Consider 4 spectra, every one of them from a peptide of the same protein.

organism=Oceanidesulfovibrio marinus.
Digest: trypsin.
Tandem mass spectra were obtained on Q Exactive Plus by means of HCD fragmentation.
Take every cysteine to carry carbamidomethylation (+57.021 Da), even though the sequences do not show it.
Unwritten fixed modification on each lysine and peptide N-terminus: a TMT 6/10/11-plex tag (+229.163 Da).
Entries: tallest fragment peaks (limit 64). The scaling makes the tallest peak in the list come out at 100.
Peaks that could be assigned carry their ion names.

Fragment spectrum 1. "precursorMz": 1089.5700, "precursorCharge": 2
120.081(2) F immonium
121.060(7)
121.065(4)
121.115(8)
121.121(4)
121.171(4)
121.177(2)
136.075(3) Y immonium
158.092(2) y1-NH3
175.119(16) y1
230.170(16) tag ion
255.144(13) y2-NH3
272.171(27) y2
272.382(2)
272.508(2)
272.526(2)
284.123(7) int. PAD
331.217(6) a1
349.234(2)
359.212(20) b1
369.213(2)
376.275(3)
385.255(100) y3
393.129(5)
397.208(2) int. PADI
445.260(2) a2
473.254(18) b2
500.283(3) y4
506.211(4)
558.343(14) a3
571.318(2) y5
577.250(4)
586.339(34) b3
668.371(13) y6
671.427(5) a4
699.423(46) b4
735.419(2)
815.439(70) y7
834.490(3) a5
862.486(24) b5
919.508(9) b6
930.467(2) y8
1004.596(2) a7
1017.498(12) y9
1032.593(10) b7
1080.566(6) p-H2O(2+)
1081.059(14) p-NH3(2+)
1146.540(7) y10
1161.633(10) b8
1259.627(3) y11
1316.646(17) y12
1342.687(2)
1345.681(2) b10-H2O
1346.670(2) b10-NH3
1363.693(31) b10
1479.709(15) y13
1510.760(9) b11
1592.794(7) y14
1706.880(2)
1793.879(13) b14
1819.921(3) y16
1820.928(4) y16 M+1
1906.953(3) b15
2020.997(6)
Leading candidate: ENLLYGLESDFPADIPR
Confidence: 99%
Competing matches: -

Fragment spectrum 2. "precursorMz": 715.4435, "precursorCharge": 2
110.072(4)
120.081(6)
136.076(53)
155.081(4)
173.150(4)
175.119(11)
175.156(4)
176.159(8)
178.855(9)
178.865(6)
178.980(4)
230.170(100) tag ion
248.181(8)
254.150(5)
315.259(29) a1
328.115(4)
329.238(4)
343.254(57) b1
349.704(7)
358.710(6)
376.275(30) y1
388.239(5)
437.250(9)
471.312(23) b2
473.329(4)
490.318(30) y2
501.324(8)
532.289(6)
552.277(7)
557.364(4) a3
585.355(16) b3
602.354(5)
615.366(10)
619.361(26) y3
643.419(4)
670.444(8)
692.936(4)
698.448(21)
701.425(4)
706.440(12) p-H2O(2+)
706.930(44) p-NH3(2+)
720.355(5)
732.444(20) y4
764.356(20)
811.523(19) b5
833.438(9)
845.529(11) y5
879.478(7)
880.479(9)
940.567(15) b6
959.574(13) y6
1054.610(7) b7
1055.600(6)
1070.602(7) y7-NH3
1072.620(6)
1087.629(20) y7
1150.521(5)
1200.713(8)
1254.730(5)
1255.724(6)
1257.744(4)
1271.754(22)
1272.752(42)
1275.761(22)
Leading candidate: IQNLIENK
Confidence: 99%
Competing matches: -

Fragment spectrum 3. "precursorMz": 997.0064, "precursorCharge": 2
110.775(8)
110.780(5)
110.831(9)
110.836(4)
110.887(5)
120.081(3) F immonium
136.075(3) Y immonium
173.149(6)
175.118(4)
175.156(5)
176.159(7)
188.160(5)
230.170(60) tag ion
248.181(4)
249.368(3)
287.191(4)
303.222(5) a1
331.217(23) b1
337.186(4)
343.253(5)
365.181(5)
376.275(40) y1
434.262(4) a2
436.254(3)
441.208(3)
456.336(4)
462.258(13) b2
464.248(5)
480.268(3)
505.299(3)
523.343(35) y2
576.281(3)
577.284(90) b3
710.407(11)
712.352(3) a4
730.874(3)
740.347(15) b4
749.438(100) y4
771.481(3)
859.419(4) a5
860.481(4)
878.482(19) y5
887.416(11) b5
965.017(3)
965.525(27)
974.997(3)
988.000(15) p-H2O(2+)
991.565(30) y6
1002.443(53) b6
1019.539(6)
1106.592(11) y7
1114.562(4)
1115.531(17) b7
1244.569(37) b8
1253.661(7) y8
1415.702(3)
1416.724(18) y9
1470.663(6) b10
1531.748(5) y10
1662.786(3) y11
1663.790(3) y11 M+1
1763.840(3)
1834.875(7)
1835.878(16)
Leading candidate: TMDYFDIEPEFK
Confidence: 99%
Competing matches: -

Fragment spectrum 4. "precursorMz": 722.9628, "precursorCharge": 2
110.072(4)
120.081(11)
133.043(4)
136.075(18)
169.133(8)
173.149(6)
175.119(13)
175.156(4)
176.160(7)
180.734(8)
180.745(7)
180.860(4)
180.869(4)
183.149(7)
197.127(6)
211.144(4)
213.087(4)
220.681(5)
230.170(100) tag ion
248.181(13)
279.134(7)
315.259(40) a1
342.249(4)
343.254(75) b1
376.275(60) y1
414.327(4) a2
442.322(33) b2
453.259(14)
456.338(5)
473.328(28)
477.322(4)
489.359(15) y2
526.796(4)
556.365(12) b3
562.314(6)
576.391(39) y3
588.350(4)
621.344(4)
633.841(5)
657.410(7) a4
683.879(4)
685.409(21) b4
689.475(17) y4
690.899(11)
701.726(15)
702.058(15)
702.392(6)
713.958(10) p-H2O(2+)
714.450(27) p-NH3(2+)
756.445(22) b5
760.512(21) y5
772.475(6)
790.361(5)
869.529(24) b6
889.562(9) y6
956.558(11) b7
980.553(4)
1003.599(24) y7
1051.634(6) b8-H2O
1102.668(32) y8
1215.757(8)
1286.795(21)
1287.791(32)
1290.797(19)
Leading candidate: IVNEAISLK
Confidence: 99%
Competing matches: -

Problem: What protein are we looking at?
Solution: ABC transporter ATP-binding protein (DQK91_04925, A0A6P1ZK92).

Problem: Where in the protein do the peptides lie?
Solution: IVNEAISLK (43-51), TMDYFDIEPEFK (310-321), ENLLYGLESDFPADIPR (429-445), IQNLIENK (777-784).

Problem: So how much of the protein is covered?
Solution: The protein has 841 residues and they cover 46 of them (5%).